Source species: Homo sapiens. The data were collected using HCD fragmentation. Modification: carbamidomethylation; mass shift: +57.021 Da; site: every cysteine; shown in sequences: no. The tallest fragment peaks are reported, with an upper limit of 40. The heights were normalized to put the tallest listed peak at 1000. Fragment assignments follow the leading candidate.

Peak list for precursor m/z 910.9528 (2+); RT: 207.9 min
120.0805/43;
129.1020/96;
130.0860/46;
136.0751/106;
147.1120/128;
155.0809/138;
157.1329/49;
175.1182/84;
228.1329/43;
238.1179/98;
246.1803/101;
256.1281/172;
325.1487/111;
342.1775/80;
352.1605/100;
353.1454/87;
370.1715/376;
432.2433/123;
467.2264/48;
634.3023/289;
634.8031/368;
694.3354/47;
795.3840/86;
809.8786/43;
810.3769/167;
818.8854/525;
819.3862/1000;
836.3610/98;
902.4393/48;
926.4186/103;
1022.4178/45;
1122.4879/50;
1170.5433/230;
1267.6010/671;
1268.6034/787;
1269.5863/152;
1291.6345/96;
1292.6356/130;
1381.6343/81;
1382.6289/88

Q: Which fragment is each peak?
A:
ion	m/z
Imm-F	120.0805
y1-H2O+	129.1020
y1-NH3+	130.0860
y1+	147.1120
a2+	157.1329
internal PGT-H2O	238.1179
y2+	246.1803
internal PGT	256.1281
internal PPF	342.1775
internal PGTN	370.1715
y4+	432.2433
y11++	634.3023
y11++ iso1	634.8031
y6+	694.3354
y7+	795.3840
y15-H2O++	809.8786
y15-NH3++	810.3769
y15++	818.8854
y15++ iso1	819.3862
y8+	926.4186
y10+	1170.5433
y11+	1267.6010
y11+ iso1	1268.6034
y12+	1381.6343
y12+ iso1	1382.6289

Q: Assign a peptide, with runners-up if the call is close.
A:
1. LAPGTNPPFMTFDGEVK (99%)

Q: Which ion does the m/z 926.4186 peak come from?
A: At m/z 926.4186: y8+, corresponding to the last 8 residues (MTFDGEVK), charge 1+.